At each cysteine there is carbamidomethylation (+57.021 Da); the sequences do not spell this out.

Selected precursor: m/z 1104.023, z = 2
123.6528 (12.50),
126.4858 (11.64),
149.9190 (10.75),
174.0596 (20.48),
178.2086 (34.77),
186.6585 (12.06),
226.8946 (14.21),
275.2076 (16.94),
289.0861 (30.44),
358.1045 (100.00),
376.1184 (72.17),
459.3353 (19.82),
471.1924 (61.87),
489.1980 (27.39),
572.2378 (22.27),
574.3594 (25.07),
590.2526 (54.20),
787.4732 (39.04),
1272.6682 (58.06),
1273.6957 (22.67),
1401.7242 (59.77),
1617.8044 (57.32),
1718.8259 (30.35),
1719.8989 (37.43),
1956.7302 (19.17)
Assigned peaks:
mz,ion
275.21,y2 +KK
459.34,y4 +AI
574.36,y5 +D
787.47,y7 +NV
1272.67,y12
1401.72,y13 +E
1617.80,y15 +SE
1718.83,y16 +T
174.06,b1 +(+42.01)-M
289.09,b2 +D
376.12,b3 +S
489.20,b4 +I
590.25,b5 +T
358.10,b3-H2O
471.19,b4-H2O
572.24,b5-H2O
Possible peptides:
1) (+42.01)-MDSITSEEGGEIENVDAIKK	firm, 99%
PTMs: acetylation on the N-terminus
Molecular formula: C91H151N23O38S
Matched intensity: 80%
From protein: Uncharacterized protein LOC113492901 isoform X1 (LOC113492901, A0A7E5VDS4)
Location: 95-114
Taxon: Trichoplusia ni
Neutral mass: 2206.031 Da
Order not fixed by the main ion series: S6-E7, G9-E13, N14-V15, A17-I18

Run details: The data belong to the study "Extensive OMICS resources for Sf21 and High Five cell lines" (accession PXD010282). The study's record names Spodoptera frugiperda and Trichoplusia ni. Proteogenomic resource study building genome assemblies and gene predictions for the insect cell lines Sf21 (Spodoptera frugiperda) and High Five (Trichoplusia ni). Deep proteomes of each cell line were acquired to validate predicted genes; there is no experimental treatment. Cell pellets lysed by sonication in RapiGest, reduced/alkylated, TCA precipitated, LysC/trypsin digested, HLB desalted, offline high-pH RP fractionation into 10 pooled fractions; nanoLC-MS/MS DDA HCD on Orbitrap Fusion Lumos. Sample conditions: strain: High Five; material: cells; extract: tryptic peptides, high pH reversed-phase prefractionated; method: MaxQuant Andromeda peak list, HCD FTMS. Proteolysis: trypsin. The peak lists were processed by MaxQuant, which moves fragments of known charge to their 1+ m/z.